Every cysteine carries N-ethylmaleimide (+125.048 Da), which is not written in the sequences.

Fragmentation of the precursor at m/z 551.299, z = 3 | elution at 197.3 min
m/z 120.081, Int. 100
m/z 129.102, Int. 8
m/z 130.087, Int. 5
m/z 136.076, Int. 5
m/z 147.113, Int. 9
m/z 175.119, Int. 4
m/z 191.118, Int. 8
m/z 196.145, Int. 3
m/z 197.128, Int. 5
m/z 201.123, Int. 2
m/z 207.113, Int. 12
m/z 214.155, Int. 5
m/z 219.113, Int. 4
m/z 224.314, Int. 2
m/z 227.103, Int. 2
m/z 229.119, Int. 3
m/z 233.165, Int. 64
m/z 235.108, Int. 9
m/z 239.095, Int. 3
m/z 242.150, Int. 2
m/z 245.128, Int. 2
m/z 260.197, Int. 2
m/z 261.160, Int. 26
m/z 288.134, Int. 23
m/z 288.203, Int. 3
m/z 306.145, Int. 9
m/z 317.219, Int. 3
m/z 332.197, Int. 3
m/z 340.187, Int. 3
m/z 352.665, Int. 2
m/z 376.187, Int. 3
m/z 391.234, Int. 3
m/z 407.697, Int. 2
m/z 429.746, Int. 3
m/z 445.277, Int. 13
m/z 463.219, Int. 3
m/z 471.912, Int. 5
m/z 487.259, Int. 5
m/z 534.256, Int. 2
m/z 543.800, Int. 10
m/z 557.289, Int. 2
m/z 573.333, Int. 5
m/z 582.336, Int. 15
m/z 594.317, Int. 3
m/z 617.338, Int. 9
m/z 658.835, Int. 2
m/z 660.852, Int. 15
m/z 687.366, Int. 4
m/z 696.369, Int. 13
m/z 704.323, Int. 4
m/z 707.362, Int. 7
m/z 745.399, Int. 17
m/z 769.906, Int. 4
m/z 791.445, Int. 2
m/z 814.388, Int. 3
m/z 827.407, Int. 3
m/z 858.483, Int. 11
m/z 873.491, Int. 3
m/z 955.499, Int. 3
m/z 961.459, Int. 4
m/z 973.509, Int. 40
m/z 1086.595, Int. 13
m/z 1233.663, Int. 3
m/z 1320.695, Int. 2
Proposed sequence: LFASFIDLYHGAGLK
Match probability: 0.99
Intensity explained: 85% | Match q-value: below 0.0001 | Source protein: Phagocyte signaling-impaired protein (psidin, Q9VDQ7) | Residues: 683-697
Fragment matches: [(120.08, "F immonium"), (129.10, "y1-H2O"), (130.09, "y1-NH3"), (136.08, "Y immonium"), (147.11, "y1"), (191.12, "FA-CO internal"), (201.12, "ID-CO internal"), (207.11, "SF-CO internal"), (219.11, "FA internal"), (229.12, "ID internal"), (233.17, "a2"), (235.11, "SF internal"), (242.15, "AGL internal"), (260.20, "y2"), (261.16, "b2"), (288.13, "FAS-H2O internal"), (306.15, "FAS internal"), (317.22, "y3"), (332.20, "b3"), (376.19, "FID internal"), (429.75, "y8²⁺"), (445.28, "y5"), (463.22, "SFID internal"), (487.26, "y9²⁺"), (543.80, "y10²⁺"), (582.34, "y6"), (617.34, "y11²⁺"), (660.85, "y12²⁺"), (687.37, "y13-H2O²⁺"), (696.37, "y13²⁺"), (745.40, "y7"), (769.91, "y14²⁺"), (858.48, "y8"), (955.50, "y9-H2O"), (973.51, "y9"), (1086.60, "y10"), (1233.66, "y11"), (1320.70, "y12")]

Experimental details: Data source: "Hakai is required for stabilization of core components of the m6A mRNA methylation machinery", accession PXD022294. In terms of species, the sample is from Drosophila melanogaster. Experimental condition: strain: S2R+; material: cells; genotype: control knockdown (lacZ dsRNA). Enzyme: trypsin. Instrument and fragmentation method: Q Exactive Plus, HCD.